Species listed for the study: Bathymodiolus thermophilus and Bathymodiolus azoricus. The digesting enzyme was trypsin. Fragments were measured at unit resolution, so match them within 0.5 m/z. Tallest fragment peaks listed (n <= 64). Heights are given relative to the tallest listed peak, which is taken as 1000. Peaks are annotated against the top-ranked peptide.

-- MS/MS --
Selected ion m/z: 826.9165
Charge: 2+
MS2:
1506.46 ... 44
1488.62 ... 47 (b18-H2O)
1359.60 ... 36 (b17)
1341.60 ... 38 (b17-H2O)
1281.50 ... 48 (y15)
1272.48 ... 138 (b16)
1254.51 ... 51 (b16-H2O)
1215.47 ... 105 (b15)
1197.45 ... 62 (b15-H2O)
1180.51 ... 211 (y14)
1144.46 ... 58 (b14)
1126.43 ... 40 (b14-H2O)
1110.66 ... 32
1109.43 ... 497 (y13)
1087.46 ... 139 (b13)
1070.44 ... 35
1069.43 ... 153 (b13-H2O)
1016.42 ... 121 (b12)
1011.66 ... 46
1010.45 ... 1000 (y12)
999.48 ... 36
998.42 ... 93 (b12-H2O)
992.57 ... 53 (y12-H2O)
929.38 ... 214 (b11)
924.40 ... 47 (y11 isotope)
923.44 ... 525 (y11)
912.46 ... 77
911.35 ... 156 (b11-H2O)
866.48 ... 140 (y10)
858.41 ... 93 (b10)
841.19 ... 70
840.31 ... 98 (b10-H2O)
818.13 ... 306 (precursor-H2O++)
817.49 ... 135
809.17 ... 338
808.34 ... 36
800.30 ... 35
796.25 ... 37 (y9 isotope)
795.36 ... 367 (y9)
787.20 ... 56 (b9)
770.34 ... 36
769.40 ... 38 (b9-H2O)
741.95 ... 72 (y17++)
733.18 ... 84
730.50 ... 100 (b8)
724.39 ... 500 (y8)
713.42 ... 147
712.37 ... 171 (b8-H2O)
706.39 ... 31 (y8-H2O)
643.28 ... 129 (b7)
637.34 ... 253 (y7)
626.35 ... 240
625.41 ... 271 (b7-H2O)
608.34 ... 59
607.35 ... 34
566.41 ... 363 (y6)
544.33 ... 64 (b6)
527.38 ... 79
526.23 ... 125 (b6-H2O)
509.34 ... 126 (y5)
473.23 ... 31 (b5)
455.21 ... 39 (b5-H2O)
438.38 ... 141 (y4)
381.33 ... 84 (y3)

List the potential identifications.
GLSNTAVSGAASAGAGSFK
ID confidence: almost certain

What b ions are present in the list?
b5, b6, b7, b8, b9, b10, b11, b12, b13, b14, b15, b16 and b17.

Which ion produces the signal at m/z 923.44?
m/z 923.44, ion y11, the last 11 residues (GAASAGAGSFK), charge 1+.

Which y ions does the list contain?
y3, y4, y5, y6, y7, y8, y9, y10, y11, y12, y13, y14, y15 and y17.